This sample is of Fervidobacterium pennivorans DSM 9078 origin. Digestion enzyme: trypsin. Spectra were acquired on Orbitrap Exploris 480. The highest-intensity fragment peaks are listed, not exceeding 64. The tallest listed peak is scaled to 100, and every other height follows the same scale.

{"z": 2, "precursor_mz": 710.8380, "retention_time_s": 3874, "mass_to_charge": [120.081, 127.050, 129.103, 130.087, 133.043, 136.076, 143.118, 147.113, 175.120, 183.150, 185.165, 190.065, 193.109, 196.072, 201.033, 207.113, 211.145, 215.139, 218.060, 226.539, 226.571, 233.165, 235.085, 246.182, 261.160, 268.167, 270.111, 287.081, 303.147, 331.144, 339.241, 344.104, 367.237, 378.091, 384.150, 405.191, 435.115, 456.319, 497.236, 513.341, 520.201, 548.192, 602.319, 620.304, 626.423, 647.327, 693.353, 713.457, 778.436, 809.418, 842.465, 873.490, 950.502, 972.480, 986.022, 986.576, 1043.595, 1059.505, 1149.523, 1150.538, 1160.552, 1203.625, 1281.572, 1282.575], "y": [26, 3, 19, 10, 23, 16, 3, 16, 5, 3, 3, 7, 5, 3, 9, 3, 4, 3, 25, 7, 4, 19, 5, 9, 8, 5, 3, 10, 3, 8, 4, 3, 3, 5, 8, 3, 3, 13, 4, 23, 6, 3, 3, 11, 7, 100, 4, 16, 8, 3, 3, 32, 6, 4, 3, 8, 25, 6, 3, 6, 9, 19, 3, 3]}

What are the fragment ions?
y1 +K (147.113) | y2 +V (246.182) | y4 +PL (456.319) | y5 +G (513.341) | y6 +L (626.423) | y7 +S (713.457) | y8 +C(+57.02) (873.490) | y9 +L (986.576) | y10 +G (1043.595) | y11 +C(+57.02) (1203.625) | y11++ (602.319) | b2 +GC(+57.02) (218.060) | b3 +C(+57.02) (378.091) | b4 +G (435.115) | b5 +L (548.192) | y1-H2O (129.103) | y1-NH3 (130.087) | a2 (190.065) | a5 (520.201) | int LGP (268.167) | int C(+57.02)GL (331.144) | int GPLV (367.237) | immonium C(cam) (133.043)

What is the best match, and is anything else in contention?
GC(+57.02)C(+57.02)GLC(+57.02)SLGPLVK 99%

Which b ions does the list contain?
b2, b3, b4 and b5.

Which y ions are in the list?
y1, y2, y4, y5, y6, y7, y8, y9, y10 and y11.

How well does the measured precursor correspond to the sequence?
Using the theoretical m/z of 710.8409, one obtains an error of -4.1 ppm.